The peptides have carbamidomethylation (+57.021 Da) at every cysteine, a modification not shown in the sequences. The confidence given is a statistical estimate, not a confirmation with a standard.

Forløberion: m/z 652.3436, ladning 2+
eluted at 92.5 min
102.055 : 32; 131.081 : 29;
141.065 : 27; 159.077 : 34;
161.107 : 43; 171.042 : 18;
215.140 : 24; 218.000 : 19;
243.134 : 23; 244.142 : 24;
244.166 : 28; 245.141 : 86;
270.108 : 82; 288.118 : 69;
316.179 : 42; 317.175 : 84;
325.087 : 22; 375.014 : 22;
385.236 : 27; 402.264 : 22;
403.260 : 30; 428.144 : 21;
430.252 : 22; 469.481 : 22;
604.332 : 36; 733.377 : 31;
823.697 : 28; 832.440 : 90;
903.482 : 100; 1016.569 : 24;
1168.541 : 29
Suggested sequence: ASELAVEDQTLK
Assignment confidence: 99%
Molecular formula: C55H94N14O22; Monoisotopic mass: 1302.6667 Da; Error: +4.6 ppm; Matched intensity: 51%; Cleavages seen: 6 of 11; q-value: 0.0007; Observed mass: 1302.673 Da; Order not fixed by the main ion series: A1-S2, D8-K12
Identified fragments: imm(E) at 102.055, a2 at 131.081, b2-H2O at 141.065, b2 at 159.077, int TL at 215.140, int EL at 243.134, b3-H2O at 270.108, b3 at 288.118, y5 at 604.332, y6 at 733.377, y7 at 832.440, y8 at 903.482, y9 at 1016.569

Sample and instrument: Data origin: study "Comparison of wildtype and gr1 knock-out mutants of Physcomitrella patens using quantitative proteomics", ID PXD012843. organism=Physcomitrium patens. The protein sample was treated with trypsin for digestion. Spectra were recorded on Q Exactive using HCD fragmentation.